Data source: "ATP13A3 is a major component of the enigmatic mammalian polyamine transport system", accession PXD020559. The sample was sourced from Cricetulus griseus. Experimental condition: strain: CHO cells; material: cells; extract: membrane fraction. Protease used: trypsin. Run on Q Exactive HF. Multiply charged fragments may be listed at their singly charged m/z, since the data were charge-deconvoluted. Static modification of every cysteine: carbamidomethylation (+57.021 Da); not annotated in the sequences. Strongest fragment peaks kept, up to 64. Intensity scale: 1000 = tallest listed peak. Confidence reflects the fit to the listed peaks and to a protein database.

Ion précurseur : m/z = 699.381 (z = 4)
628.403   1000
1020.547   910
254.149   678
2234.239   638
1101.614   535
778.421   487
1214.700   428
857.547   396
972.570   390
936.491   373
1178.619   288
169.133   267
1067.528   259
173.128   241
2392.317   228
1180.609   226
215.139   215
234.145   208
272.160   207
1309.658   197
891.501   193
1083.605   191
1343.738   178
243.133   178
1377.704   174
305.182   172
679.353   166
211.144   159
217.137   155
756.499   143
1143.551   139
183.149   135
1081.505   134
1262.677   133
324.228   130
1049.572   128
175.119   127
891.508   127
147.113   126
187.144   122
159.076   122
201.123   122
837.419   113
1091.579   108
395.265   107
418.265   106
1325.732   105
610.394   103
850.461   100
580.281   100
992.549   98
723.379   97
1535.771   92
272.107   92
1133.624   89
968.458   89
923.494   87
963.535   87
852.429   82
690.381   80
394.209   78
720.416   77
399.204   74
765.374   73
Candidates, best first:
1. ASLMSAPPNRDVVIEIEDTKPLLASK - 99%
Formula: C122H208N32O40S; Theoretical neutral mass: 2793.4946 Da; Cleavages seen: 15 of 25; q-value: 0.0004; Neutral mass: 2793.495 Da; Residues whose order the peaks leave open: A1-S2, S5-A6, P7-I14, P21-L22
Assignments:
- y_1+, 147.113
- y_2+, 234.145
- y_3+, 305.182
- y_4+, 418.265
- y_6+, 628.403
- y_7+, 756.499
- y_8+, 857.547
- y_9+, 972.570
- y_10+, 1101.614
- y_11+, 1214.700
- y_12+, 1343.738
- y_20+, 2234.239
- y_22+, 2392.317
- b_2+, 159.076
- b_3+, 272.160
- y_4-NH3++, 201.123
- y_6-H2O+, 610.394
- y_10-H2O+, 1083.605
- y_12-H2O+, 1325.732
- b_3-H2O+, 254.149
- b_22-NH3++, 1180.609
- int PL-CO, 183.149
- int PL, 211.144
- int IE-CO, 215.139
- int IE, 243.133
- int PLL, 324.228
- int PLLA, 395.265
- int PPNRD, 580.281
- int PPNRDV, 679.353